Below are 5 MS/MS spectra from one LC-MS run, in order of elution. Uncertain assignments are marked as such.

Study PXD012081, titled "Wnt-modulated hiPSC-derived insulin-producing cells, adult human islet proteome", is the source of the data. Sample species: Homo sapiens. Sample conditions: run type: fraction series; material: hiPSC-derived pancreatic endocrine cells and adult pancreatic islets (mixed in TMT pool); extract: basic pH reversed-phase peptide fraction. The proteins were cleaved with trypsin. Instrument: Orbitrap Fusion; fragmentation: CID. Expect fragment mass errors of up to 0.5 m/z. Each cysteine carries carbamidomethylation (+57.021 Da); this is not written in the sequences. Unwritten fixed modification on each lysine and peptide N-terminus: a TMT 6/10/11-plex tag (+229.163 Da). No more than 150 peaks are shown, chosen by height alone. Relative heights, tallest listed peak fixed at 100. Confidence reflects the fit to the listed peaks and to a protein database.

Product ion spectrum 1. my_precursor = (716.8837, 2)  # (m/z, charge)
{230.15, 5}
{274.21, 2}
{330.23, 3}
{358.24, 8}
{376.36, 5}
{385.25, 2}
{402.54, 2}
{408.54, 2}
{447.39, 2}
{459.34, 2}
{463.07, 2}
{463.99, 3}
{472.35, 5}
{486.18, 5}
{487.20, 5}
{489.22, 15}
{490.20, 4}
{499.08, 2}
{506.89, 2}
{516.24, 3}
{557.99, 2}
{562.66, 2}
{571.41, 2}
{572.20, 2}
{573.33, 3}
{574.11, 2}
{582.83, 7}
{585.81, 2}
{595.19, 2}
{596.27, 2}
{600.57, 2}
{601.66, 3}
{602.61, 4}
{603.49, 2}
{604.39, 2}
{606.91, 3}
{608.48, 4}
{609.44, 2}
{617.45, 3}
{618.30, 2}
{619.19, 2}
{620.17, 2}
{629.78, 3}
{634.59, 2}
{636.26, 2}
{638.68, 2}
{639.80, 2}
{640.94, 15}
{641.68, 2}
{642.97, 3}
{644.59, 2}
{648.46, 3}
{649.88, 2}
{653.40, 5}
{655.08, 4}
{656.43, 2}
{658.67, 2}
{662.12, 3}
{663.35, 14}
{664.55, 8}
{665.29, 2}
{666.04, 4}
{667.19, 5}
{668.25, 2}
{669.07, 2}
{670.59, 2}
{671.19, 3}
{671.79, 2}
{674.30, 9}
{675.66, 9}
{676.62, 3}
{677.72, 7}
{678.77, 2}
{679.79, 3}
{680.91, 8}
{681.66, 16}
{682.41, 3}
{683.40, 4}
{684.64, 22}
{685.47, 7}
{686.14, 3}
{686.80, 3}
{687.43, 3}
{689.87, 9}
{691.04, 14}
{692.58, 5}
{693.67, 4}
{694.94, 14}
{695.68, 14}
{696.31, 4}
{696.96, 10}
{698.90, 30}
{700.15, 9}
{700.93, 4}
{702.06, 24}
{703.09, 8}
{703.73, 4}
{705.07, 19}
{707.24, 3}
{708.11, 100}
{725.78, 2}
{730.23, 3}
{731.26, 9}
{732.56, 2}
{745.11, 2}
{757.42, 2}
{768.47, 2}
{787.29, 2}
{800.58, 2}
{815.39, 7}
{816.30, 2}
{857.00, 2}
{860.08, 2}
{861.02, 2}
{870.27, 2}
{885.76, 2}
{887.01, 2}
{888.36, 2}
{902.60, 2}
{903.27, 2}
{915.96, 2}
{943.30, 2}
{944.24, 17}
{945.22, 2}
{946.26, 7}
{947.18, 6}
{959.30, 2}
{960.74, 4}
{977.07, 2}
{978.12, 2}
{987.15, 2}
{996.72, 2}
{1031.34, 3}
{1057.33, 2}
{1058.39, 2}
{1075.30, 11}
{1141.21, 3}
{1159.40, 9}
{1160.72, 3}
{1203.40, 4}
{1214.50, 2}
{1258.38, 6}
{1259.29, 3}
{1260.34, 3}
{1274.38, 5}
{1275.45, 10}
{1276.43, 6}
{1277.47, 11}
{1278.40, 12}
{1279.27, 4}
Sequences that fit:
- QQSELQ(+0.98)SQVR (likely)
- QQ(+0.98)SELQSQVR (unlikely)
- QQSELQSQ(+0.98)VR (unlikely)
The doubt is over which residue is modified.
What each peak is under the best match: b2 (486.18) | y4 (489.22) | y4 isotope (490.20) | a4 (674.30) | b4 (702.06) | b4 isotope (703.09) | precursor-18^2 (708.11) | y6 (731.26) | b5 (815.39) | b5 isotope (816.30) | b6 (944.24) | b6 isotope (945.22) | b7 (1031.34) | y9-18 (1057.33) | y9 (1075.30) | b8 (1159.40) | b9 (1258.38) | b9 isotope (1259.29)

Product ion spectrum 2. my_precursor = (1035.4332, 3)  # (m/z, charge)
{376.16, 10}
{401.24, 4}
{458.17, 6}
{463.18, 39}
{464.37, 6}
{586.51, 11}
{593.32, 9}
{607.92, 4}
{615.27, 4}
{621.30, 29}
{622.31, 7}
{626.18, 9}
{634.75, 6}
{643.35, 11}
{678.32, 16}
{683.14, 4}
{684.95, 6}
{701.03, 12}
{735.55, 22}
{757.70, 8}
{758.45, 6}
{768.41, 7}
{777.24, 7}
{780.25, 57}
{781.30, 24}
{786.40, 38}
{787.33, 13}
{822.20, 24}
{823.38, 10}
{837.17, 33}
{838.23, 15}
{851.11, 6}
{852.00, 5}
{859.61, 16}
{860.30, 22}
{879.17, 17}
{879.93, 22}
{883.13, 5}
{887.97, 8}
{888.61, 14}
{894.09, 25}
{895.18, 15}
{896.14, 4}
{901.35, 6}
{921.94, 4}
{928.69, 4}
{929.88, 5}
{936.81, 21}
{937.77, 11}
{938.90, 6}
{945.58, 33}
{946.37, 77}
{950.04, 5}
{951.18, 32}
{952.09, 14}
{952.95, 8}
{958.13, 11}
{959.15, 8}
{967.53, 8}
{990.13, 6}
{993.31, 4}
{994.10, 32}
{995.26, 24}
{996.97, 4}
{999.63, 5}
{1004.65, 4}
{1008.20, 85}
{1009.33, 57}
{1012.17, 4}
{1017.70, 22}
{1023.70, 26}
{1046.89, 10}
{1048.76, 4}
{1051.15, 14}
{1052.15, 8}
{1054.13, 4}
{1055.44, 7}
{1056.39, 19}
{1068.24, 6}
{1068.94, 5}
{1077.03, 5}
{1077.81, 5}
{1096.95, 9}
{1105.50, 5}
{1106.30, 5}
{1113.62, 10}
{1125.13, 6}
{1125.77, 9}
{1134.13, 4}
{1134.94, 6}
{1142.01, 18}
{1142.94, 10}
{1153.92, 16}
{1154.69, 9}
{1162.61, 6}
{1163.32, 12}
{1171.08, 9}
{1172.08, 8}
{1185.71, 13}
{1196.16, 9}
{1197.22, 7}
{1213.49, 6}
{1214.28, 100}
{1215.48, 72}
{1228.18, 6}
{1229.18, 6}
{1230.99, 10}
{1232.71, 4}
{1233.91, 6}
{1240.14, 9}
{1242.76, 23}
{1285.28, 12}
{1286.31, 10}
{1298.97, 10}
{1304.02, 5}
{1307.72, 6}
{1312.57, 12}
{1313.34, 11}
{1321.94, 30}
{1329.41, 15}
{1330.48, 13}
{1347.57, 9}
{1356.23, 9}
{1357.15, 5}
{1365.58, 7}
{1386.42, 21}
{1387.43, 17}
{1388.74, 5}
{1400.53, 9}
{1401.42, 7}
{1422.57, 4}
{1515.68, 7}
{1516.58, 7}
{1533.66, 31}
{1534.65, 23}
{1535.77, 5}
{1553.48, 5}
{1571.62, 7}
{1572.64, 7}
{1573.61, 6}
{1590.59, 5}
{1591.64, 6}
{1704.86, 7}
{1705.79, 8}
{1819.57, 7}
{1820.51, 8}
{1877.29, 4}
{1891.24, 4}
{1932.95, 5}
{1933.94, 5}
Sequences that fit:
- GGGGYGGSGDGYN(+0.98)GFGNDGGYGGGGPGYSGGSR (likely)
What each peak is: y4 (376.16) | b3 (401.24) | b4 (458.17) | y5 (463.18) | y5 isotope (464.37) | b5 (621.30) | b5 isotope (622.31) | y6 (626.18) | y15^2 (643.35) | b6 (678.32) | y7 (683.14) | y16^2 (701.03) | y17^2 (757.70) | y8 (780.25) | y8 isotope (781.30) | y18^2 (786.40) | b8 (822.20) | b8 isotope (823.38) | y9 (837.17) | y9 isotope (838.23) | y19^2 (860.30) | b9 (879.17) | y20^2 (888.61) | y10 (894.09) | y10 isotope (895.18) | y21-18^2 (936.81) | y21^2 (946.37) | y11 (951.18) | y11 isotope (952.09) | b10 (994.10) | b10 isotope (995.26) | y12 (1008.20) | y12 isotope (1009.33) | y23-18^2 (1046.89) | b21^2 (1048.76) | b11 (1051.15) | b11 isotope (1052.15) | y23^2 (1056.39) | b23-18^2 (1096.95) | y24^2 (1113.62) | y25^2 (1142.01) | b25-18^2 (1153.92) | b25^2 (1163.32) | y26^2 (1185.71) | b12 or y27^2 (1214.28) | b27-18^2 (1230.99) | b27^2 (1240.14) | y28^2 (1242.76) | y15 (1285.28) | y15 isotope (1286.31) | b13 (1329.41) | b13 isotope (1330.48) | b14 (1386.42) | b14 isotope (1387.43) | y16 or y32-18^2 (1400.53) | b15 (1533.66) | b15 isotope (1534.65) | y18 (1571.62) | b16 (1590.59) | b16 isotope (1591.64) | b18 (1819.57) | b18 isotope (1820.51)

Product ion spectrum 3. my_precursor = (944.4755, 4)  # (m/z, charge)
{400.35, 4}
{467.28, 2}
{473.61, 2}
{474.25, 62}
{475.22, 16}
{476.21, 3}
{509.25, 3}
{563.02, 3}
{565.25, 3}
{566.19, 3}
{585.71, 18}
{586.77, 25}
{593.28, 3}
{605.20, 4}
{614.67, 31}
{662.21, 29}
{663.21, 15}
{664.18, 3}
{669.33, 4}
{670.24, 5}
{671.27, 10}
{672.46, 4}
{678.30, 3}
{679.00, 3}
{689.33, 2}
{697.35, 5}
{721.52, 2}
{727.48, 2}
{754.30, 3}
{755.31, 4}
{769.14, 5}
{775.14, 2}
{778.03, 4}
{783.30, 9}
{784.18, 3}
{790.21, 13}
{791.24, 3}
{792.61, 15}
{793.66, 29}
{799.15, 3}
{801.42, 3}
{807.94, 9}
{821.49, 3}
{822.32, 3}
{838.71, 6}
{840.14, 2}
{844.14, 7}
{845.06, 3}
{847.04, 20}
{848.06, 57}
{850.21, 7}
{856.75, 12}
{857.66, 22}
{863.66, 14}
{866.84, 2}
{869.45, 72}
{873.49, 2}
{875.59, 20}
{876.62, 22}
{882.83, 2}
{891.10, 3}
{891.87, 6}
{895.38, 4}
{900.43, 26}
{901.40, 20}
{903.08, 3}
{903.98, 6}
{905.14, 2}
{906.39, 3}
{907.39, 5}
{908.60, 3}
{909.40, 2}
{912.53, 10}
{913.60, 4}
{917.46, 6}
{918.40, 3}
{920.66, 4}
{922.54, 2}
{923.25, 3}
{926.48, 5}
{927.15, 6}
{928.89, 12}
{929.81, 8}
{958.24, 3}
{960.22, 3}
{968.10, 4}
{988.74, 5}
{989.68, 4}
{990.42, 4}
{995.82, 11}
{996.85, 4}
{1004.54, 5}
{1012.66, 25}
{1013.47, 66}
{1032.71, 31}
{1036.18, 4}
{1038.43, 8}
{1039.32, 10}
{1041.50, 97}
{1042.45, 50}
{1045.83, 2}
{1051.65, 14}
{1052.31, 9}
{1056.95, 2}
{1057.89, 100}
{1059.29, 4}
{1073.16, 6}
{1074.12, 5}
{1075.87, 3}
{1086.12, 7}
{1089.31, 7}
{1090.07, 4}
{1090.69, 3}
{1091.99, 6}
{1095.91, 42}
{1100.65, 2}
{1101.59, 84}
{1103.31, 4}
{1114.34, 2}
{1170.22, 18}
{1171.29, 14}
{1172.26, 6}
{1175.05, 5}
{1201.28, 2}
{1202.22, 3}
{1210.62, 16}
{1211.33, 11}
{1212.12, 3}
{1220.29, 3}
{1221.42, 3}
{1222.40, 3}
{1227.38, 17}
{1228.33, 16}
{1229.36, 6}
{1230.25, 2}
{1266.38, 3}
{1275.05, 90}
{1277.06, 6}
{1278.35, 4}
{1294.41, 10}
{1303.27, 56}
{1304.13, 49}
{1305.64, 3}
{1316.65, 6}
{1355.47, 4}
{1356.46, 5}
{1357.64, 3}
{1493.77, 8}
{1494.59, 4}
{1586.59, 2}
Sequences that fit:
- GLP(+15.99)GTP(+15.99)GTDGP(+15.99)KGASGPAGPP(+15.99)GAQGP(+15.99)PGLQGMP(+15.99)GER (likely)
- GLP(+15.99)GTP(+15.99)GTDGP(+15.99)KGASGPAGP(+15.99)PGAQGPP(+15.99)GLQGMP(+15.99)GER (unlikely)
The doubt is over which residue is modified.
What each peak is under the best match: b2 (400.35) | y4 (474.25) | y4 isotope (475.22) | y11^2 (585.71) | y5 (605.20) | y12^2 or b11^2 (614.67) | y6 (662.21) | y6 isotope (663.21) | b5 (671.27) | b5 isotope (672.46) | y7 (790.21) | y7 isotope (791.24) | b15^2 (900.43) | b16^2 (928.89) | b18^2 (1013.47) | b19^2 (1041.50) | y24^2 (1095.91) | b23^2 or y12-17 (1210.62) | y12 or b11 (1227.38) | y25^2 or b24^2 (1275.05) | b25-18^2 (1294.41) | b25^2 (1303.27) | b29^2 (1493.77)

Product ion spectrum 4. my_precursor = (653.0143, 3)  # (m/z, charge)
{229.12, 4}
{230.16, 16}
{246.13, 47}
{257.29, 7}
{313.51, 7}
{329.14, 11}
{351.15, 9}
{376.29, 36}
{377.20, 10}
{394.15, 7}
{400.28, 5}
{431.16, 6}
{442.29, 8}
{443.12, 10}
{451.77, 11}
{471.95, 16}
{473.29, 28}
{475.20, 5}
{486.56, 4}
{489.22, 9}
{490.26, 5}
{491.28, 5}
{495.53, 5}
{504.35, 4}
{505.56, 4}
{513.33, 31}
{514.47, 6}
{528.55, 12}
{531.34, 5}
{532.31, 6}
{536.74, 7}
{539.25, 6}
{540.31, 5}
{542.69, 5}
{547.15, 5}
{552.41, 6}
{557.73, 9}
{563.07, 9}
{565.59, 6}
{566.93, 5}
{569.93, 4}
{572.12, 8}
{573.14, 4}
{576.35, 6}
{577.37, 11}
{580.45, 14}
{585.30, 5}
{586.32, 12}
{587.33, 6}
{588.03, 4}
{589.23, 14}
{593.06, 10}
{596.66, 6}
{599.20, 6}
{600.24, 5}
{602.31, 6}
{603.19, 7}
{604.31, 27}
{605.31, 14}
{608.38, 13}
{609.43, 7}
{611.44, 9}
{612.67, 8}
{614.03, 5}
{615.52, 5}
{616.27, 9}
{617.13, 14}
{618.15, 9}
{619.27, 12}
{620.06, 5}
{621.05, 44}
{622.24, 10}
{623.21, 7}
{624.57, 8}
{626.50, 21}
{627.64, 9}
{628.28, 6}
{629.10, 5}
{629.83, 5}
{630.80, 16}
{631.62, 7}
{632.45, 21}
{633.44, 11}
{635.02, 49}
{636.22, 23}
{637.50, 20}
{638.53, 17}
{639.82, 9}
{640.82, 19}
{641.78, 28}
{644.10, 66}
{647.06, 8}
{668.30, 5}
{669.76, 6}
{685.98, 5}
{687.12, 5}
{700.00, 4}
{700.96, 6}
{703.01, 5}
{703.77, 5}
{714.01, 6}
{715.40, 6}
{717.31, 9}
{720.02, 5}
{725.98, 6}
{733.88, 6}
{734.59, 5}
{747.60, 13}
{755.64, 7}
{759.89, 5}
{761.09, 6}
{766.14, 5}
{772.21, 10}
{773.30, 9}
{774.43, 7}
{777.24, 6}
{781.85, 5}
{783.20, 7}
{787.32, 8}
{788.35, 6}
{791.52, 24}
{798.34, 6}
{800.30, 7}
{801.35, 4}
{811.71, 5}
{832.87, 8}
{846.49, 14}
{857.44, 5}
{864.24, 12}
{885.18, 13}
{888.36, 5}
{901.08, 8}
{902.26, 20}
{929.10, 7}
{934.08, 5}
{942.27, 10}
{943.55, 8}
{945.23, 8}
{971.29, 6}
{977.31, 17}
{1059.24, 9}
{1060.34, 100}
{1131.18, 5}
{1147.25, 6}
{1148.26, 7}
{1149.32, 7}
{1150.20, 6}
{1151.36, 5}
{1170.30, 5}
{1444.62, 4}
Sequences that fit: no confident match

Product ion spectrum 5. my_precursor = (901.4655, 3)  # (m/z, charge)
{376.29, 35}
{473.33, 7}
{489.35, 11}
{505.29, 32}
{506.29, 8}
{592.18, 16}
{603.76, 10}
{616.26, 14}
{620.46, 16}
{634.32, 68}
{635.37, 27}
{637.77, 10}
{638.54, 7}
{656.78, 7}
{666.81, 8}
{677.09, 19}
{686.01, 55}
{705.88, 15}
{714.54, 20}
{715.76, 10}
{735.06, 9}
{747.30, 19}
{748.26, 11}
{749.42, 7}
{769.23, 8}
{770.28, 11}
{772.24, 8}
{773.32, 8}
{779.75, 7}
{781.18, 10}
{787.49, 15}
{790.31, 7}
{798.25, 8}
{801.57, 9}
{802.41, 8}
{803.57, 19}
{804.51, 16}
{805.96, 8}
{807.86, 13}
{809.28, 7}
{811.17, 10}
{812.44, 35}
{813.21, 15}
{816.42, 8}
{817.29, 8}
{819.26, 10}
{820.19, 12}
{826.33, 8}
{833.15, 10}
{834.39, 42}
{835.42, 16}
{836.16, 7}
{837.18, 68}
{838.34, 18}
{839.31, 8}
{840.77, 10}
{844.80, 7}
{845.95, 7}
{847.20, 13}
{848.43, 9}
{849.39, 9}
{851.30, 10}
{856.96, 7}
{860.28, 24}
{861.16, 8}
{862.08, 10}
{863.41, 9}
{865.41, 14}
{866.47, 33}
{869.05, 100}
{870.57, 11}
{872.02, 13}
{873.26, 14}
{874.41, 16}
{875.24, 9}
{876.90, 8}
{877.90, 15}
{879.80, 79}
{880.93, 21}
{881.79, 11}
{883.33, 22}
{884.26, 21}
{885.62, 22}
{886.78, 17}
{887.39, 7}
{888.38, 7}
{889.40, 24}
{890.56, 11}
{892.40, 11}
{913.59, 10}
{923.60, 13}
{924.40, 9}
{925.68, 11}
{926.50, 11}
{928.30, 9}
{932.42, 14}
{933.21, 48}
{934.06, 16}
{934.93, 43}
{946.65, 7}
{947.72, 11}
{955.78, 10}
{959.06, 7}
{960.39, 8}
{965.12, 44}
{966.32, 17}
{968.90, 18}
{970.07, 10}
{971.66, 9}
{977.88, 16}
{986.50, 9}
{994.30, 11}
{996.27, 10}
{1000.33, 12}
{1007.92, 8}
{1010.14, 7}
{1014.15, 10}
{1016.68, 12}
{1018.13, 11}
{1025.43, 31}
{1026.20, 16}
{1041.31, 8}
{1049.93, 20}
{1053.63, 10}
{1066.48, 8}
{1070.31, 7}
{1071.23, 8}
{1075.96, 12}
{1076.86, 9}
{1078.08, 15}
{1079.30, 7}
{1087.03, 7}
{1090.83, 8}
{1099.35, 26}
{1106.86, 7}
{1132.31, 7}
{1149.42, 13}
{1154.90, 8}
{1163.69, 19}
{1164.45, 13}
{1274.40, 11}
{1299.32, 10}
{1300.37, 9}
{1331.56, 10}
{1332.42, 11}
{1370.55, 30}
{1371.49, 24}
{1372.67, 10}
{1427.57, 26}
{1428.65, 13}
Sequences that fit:
- QMNM(+15.99)SPPPGNAGPVIMSIEEK with an M+1 precursor (possible)
- QMNMSPPP(+15.99)GNAGPVIMSIEEK with an M+1 precursor (possible)
- QM(+15.99)NMSPPPGNAGPVIMSIEEK with an M+1 precursor (unlikely)
The doubt is over which residue is modified.
What each peak is under the best match: y1 (376.29) | y2 (505.29) | y2 isotope (506.29) | y3-18 (616.26) | y3 (634.32) | y3 isotope (635.37) | b11^2 (686.01) | b12^2 (714.54) | y4 (747.30) | y4 isotope (748.26) | y13^2 (787.49) | a5 (809.28) | b14^2 (812.44) | y5-18 (816.42) | b5-18 (819.26) | y5 (834.39) | y5 isotope (835.42) | y14^2 (836.16) | b5 (837.18) | b5 isotope (838.34) | b15^2 (869.05) | y16^2 (933.21) | b16^2 (934.93) | b17^2 (977.88) | b18-18^2 (1025.43) | y18^2 (1049.93) | b20^2 or y20-18^2 (1163.69) | b11 (1370.55) | b11 isotope (1371.49) | b12 (1427.57) | b12 isotope (1428.65)